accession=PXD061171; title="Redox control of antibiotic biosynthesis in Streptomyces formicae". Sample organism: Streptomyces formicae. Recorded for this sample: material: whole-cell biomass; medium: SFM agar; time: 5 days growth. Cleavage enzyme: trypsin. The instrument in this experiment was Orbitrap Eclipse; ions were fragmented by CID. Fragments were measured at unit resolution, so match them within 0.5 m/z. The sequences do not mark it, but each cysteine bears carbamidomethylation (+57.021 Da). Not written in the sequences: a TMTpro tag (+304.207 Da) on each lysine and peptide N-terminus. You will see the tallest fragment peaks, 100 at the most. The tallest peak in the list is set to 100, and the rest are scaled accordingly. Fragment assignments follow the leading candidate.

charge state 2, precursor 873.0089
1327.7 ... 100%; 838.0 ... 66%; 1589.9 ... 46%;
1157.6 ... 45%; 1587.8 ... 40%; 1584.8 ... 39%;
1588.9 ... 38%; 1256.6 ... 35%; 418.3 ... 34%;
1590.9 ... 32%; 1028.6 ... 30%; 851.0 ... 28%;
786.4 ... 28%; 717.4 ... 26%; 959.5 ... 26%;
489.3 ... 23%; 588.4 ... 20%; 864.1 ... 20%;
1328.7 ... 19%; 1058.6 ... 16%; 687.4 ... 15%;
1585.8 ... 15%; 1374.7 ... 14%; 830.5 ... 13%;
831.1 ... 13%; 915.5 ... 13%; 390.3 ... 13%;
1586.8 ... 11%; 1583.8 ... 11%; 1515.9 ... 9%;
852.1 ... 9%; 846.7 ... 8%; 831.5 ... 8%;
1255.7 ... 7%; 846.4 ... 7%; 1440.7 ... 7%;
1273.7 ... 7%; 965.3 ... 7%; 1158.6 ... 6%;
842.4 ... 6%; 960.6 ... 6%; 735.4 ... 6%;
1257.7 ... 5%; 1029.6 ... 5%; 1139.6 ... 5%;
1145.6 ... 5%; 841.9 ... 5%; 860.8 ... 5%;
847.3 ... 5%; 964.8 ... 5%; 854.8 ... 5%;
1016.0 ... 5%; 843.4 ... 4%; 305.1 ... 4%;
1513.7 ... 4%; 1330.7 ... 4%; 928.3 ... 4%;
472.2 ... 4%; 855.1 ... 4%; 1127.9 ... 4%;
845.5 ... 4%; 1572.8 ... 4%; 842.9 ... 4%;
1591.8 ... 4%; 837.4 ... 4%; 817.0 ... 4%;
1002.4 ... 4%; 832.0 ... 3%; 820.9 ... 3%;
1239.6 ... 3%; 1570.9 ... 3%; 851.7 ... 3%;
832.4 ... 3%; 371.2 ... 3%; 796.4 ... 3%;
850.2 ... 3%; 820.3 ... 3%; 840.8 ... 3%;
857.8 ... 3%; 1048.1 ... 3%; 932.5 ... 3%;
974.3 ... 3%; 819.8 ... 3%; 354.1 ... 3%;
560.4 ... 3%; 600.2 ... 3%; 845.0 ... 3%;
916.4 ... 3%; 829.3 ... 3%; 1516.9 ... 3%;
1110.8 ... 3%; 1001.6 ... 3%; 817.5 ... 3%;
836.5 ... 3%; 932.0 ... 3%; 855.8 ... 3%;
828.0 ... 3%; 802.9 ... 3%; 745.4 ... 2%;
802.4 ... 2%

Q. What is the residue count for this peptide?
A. Number of residues: 13.

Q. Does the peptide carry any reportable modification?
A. No reportable modification.

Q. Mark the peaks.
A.
- 371.2: y3 +PVR
- 472.2: y4 +T
- 600.2: y5 +Q
- 687.4: y6 +S
- 786.4: y7 +V
- 915.5: y8 +E
- 1028.6: y9 +L
- 1157.6: y10 +E
- 1256.6: y11 +V
- 1327.7: y12 +A
- 418.3: b1 +I
- 489.3: b2 +A
- 588.4: b3 +V
- 717.4: b4 +E
- 830.5: b5 +L
- 959.5: b6 +E
- 1058.6: b7 +V
- 1145.6: b8 +S
- 1273.7: b9 +Q
- 1374.7: b10 +T
- 1570.9: b12 +PV
- 1139.6: y10-18
- 1239.6: y11-17
- 1255.7: b9-18
- 390.3: a1
- 560.4: a3
- 802.4: a5
- 864.1: precursor-18^2
- 916.4: y8 iso1
- 960.6: b6 iso1
- 1029.6: y9 iso1
- 1158.6: y10 iso1
- 1257.7: y11 iso1
- 1328.7: y12 iso1

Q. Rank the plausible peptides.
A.
* IAVELEVSQTPVR, confident, 99%

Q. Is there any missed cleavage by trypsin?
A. No missed sites.

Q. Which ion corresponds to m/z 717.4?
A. That peak, m/z 717.4, is b4: the first 4 residues (IAVE), charge 1+.

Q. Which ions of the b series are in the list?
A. b1, b2, b3, b4, b5, b6, b7, b8, b9, b10 and b12.

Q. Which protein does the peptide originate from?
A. Transcriptional regulator, GntR family (KY5_2167, A0A291Q6R4), residues 37 to 49.